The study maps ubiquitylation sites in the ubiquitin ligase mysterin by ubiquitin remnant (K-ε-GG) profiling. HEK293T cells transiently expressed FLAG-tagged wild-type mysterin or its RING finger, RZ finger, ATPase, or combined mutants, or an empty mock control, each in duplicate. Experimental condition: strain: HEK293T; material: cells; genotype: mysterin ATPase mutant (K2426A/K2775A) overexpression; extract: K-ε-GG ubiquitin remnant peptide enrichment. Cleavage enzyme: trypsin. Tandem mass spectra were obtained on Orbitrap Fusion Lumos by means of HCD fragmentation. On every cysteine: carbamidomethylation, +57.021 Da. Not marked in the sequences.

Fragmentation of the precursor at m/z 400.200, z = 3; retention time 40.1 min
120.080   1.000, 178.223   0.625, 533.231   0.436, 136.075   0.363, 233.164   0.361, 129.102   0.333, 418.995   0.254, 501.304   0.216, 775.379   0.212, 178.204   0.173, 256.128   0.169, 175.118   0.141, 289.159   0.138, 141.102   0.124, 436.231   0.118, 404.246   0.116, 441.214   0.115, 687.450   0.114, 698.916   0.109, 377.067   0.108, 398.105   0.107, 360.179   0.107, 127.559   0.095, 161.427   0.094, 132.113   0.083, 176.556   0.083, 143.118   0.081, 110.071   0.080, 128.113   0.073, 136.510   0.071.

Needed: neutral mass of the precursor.
A neutral mass of 1197.578 Da follows from (m/z − 1.00728) × 3.

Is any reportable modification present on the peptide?
Yes, the peptide is modified: a diglycine remnant of ubiquitin on K4.

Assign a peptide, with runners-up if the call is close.
  FLYK[+114.0429]DENR, 0.95

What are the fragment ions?
120.080 -> F immonium; 533.231 -> y4; 136.075 -> Y immonium; 233.164 -> a2; 775.379 -> y5; 175.118 -> y1; 289.159 -> y2